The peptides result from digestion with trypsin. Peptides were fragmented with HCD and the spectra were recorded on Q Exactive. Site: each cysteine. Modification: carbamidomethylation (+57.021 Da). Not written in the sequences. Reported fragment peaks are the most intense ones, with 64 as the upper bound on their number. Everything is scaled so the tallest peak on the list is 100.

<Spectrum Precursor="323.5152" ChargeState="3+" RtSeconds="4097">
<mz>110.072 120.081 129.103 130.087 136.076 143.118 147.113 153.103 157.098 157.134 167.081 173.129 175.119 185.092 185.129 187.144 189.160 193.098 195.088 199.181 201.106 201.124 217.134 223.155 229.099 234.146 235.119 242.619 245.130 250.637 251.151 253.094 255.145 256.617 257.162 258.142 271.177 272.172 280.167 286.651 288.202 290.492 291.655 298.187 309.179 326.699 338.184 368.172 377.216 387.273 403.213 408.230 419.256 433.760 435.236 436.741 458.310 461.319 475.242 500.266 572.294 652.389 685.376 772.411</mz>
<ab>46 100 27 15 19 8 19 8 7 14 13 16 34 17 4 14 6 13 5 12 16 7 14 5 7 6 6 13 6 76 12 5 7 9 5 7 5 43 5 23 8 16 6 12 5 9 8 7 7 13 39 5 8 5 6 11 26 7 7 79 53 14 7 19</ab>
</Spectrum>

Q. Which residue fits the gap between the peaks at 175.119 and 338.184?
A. Spacing 163.065 -> tyrosine (Y), residue mass 163.063.

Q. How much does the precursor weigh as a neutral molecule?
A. From (m/z − 1.00728) × 3 we get 967.524 Da.

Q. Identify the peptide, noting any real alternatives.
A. VPSLPHYR
Confidence in the match: confident
Could also be: nothing close

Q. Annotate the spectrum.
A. 175.12 is y1, 338.18 is y2, 475.24 is y3, 572.29 is y4, 286.65 is y4(2+), 685.38 is y5, 772.41 is y6, 258.14 is y6(3+), 435.24 is y7(2+), 290.49 is y7(3+), 110.07 is H immonium, 136.08 is Y immonium